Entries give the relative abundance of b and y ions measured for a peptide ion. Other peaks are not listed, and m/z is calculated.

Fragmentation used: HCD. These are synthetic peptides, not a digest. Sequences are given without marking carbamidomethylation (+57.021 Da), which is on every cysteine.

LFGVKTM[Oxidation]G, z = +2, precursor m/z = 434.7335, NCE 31
- [608.307, 100] <y6>
- [452.217, 50] <y4>
- [755.376, 37] <y7>
- [324.122, 30] <y3>
- [261.160, 15] <b2>
- [551.286, 12] <y5>
- [223.075, 6] <y2>
- [318.181, 5] <b3>
- [378.191, 4] <y7++>

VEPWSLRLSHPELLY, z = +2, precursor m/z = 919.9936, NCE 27
- [772.915, 100] <b13++>
- [829.457, 98] <b14++>
- [805.938, 89] <y13++>
- [1205.643, 56] <b10>
- [716.373, 52] <b12++>
- [634.345, 43] <y5>
- [229.118, 9] <b2>
- [771.404, 7] <y6>
- [870.459, 7] <y14++>
- [1068.584, 7] <b9>
- [603.325, 6] <b10++>
- [1610.869, 6] <y13>
- [868.468, 4] <b7>
- [1327.737, 4] <y11>
- [295.165, 2] <y2>
- [651.851, 2] <b11++>
- [858.436, 2] <y7>
- [981.552, 2] <b8>

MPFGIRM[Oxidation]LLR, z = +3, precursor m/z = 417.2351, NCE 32
- [559.829, 100] <y9++>
- [511.302, 97] <y8++>
- [175.119, 59] <y1>
- [437.768, 41] <y7++>
- [288.203, 10] <y2>
- [401.287, 10] <y3>

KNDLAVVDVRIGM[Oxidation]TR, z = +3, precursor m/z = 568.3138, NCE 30
- [424.742, 100] <y7++>
- [787.920, 38] <y14++>
- [730.898, 17] <y13++>
- [855.457, 17] <b8>
- [616.843, 16] <y11++>
- [673.385, 12] <y12++>
- [581.324, 7] <y10++>
- [358.172, 4] <b3>
- [175.119, 3] <y1>
- [243.145, 3] <b2>
- [531.790, 3] <y9++>
- [542.293, 3] <b5>
- [471.256, 1] <b4>

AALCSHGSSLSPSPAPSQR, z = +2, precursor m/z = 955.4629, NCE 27
- [839.437, 100] <y8>
- [1270.639, 86] <y13>
- [926.469, 78] <y9>
- [1071.489, 66] <b11>
- [827.884, 65] <y16++>
- [487.262, 56] <y4>
- [884.426, 49] <y17++>
- [655.352, 45] <y6>
- [1423.663, 42] <b15>
- [704.352, 40] <y14++>
- [984.457, 38] <b10>
- [640.287, 33] <b6>
- [1213.617, 30] <y12>
- [1126.585, 29] <y11>
- [747.868, 28] <y15++>
- [697.309, 27] <b7>
- [784.341, 24] <b8>
- [1255.574, 24] <b13>
- [1407.698, 22] <y14>
- [1494.729, 20] <y15>
- [1039.553, 18] <y10>
- [175.119, 16] <y1>
- [871.373, 16] <b9>
- [919.944, 14] <y18++>
- [742.384, 8] <y7>
- [256.166, 7] <b3>
- [1654.760, 7] <y16>
- [1735.807, 7] <b18>
- [416.196, 6] <b4>
- [503.228, 6] <b5>
- [558.299, 5] <y5>